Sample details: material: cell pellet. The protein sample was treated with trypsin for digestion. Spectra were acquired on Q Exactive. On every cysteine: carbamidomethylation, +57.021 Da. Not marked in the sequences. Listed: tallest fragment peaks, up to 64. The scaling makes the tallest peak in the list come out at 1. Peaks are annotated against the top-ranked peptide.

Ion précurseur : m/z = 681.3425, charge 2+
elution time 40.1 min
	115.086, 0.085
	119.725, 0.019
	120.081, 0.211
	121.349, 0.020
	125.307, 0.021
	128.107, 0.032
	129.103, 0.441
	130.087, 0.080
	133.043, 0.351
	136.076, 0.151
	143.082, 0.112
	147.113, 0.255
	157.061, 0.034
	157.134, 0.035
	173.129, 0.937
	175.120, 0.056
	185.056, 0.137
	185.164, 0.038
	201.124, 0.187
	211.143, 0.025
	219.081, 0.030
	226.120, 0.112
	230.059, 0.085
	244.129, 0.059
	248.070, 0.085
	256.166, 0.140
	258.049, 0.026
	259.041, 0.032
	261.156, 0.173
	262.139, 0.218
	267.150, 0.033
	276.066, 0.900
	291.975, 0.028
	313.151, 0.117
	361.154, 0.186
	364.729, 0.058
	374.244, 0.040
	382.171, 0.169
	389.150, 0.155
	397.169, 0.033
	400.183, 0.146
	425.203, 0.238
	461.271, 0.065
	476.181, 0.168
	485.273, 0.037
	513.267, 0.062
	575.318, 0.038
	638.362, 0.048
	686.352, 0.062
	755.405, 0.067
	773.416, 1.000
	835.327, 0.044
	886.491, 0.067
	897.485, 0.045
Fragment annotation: y1 +K 147.113, y2 +N 261.156, y3 +L 374.244, y4 +S 461.271, y5 +N 575.318, y7 +PT 773.416, y8 +I 886.491, b2 +SI 201.124, b3 +C 361.154, b4 +D 476.181, y1-H2O 129.103, y1-NH3 130.087, y2-NH3 244.129, y7-H2O 755.405, a2 173.129, int(IP) 211.143, int(CD-CO) 248.070, int(CD) 276.066, int(PTN) 313.151, int(ICD) 389.150, int(PTNS) 400.183, int(PTNSL) 513.267, imm C(cam) 133.043
ID: SICDIPTNSLNK
Match confidence: 0.99
PTMs: only the fixed ones
Theoretical neutral mass: 1360.6657 Da
Precursor mass error: +3.5 ppm
Matched intensity: 70%
Bonds covered: 9 of 11
Order not fixed by the main ion series: S1-I2, P6-T7